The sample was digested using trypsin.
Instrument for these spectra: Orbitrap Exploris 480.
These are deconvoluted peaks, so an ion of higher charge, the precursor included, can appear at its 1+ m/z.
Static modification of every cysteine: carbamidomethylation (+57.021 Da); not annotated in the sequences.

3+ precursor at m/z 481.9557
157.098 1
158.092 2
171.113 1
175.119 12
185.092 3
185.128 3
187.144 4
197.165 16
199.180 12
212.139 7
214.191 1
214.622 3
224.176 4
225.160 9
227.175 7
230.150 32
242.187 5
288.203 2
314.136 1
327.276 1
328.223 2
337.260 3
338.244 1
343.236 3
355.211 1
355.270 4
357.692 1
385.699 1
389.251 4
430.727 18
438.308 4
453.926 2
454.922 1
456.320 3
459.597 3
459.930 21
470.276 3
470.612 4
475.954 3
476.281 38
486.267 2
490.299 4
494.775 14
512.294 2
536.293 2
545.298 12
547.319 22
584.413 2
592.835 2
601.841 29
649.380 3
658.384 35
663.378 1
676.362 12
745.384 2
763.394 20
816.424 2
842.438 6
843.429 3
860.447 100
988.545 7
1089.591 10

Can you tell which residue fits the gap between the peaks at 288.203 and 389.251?
Taking the difference yields 101.048, in agreement with threonine (T), residue mass 101.048.

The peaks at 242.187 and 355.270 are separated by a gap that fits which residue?
Subtraction gives 113.083, which matches the residue mass of leucine or isoleucine (L/I) (113.084).

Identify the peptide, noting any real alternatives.
KLITKPSEGTTLR
Certainty: 0.99
Other candidates: n/a

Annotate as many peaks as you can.
y8 (860.447) | parent-17(3+) (476.281) | y12(2+) (658.384) | internal TK (230.150) | y11(2+) (601.841) | y5 (547.319) | y7 (763.394) | y8(2+) (430.727) | y9(2+) (494.775) | internal LI-28 (199.180) | y1 (175.119) | y10(2+) (545.298) | y6 (676.362) | y10 (1089.591) | b2-17 (225.160) | internal TK-18 (212.139) | y9 (988.545) | internal LI (227.175) | y8-18 (842.438) | b2 (242.187) | y3 (389.251) | y4 (490.299) | b3 (355.270) | b2-18 (224.176) | b4-18 (438.308) | y12-18(2+) (649.380) | parent-18(3+) (475.954) | b4 (456.320) | internal PS (185.092) | internal ITK (343.236) | b3-18 (337.260) | y2 (288.203) | y7-18 (745.384) | internal LIT (328.223) | y10-18(2+) (536.293) | y11-18(2+) (592.835) | y1-17 (158.092) | b5 (584.413) | a2 (214.191) | internal PS-28 (157.098) | internal PSE (314.136) | a3 (327.276) | b3-17 (338.244)

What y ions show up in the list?
y1, y2, y3, y4, y5, y6, y7, y8, y9, y10, y11 and y12.